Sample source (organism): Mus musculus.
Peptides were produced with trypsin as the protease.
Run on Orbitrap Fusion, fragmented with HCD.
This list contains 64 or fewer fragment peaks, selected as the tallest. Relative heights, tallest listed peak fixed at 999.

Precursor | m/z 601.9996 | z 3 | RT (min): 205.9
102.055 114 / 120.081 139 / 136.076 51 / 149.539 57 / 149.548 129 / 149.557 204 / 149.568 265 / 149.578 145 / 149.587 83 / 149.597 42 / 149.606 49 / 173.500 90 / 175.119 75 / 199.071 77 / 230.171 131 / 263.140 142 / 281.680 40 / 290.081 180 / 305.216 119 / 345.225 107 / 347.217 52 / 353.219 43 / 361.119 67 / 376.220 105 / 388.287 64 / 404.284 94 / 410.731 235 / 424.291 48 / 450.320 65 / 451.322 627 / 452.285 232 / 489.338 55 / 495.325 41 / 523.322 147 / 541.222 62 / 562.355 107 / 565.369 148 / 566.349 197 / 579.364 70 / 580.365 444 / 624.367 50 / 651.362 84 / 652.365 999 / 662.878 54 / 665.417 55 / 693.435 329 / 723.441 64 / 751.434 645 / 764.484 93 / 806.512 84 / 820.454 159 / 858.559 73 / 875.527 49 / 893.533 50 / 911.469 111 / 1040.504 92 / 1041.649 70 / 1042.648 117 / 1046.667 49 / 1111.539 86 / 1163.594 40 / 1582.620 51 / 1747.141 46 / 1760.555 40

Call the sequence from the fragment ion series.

Since the precursor at m/z 601.9996 has charge 3+, its neutral mass is 1802.977 Da.

For the y series, read from the C-terminus and start from water plus a proton (19.018):
y1 451.322: +432.304 = K(+304.21)
y2 580.365: +129.043 = E
y4 764.484: +184.119 = tentatively A + L/I, order unknown
y5 893.533: +129.049 = E
Delta mass, final y ion to intact peptide (MH+): 910.45 = unidentified residues

b series (read from the N-terminus; start 1.007, a proton):
b1 452.285: +451.278 = F with the terminal +304.21
b2 523.322: +71.037 = A
b3 652.365: +129.043 = E
b4 751.434: +99.069 = V
b5 911.469: +160.035 = C(+57.02)
b6 1040.504: +129.035 = E
b7 1111.539: +71.035 = A
What remains between the final b ion and the whole peptide (MH+, less water)? 674.43 = unidentified residues

Joining the ladders at b 1111.539 and y 580.365: 113.09 = L/I

The peptide matched here is [TMTpro]-FAEVC[Carbamidomethyl]EALEK[TMTpro]; its mass is calculated as 1802.973 Da. The ladders do not distinguish L from I.

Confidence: 0.99
Ions assigned: E immonium 102.055, F immonium 120.081, y2-H2O(2+) 281.680, internal C[Carbamidomethyl]E 290.081, intact tag 305.216, internal C[Carbamidomethyl]EA 361.119, a1 424.291, y1 451.322, b1 452.285, a2 495.325, b2 523.322, y2-H2O 562.355, y2 580.365, a3 624.367, b3 652.365, a4 723.441, b4 751.434, y4 764.484, y5-H2O 875.527, y5 893.533, b5 911.469, b6 1040.504, b7 1111.539